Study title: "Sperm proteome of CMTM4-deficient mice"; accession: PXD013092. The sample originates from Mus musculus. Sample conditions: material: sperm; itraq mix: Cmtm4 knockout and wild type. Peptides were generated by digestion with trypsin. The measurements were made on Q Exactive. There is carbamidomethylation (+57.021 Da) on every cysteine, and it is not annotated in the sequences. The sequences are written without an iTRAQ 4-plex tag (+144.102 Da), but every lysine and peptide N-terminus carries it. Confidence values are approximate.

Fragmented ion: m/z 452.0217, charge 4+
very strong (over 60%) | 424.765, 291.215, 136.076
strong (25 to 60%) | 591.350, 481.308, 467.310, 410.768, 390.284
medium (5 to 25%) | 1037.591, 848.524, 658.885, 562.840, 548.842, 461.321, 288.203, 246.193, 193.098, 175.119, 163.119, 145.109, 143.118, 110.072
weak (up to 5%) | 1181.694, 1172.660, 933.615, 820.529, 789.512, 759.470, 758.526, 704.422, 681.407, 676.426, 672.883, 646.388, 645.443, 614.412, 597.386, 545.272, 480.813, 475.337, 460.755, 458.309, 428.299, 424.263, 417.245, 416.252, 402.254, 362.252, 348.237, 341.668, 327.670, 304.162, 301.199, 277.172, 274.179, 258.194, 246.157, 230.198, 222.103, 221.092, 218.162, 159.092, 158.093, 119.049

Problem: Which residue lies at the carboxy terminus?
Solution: Lysine, written K.

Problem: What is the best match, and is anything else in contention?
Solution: TLVRPHIYGYAVK (99%)

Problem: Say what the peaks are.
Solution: 110.072 imm H, 136.076 imm Y, 145.109 intact tag, 193.098 int(YG-CO), 218.162 a1+, 221.092 int(YG), 246.157 b1+, 291.215 y1+, 390.284 y2+, 416.252 b6-NH3++, 424.765 b6++, 458.309 b3+, 461.321 y3+, 481.308 b7++, 562.840 b8++, 591.350 b9++, 597.386 b4-NH3+, 614.412 b4+, 672.883 b10++, 681.407 y5+, 820.529 a6+, 848.524 b6+, 1181.694 b9+

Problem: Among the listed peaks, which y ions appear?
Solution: y1, y2, y3 and y5.

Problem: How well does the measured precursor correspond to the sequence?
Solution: Error in ppm: -1.4 (calculated m/z 452.0224).

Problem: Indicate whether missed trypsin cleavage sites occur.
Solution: Missed cleavages: none.

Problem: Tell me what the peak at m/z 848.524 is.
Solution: The ion b6+ accounts for m/z 848.524: the first 6 residues (TLVRPH), charge 1+.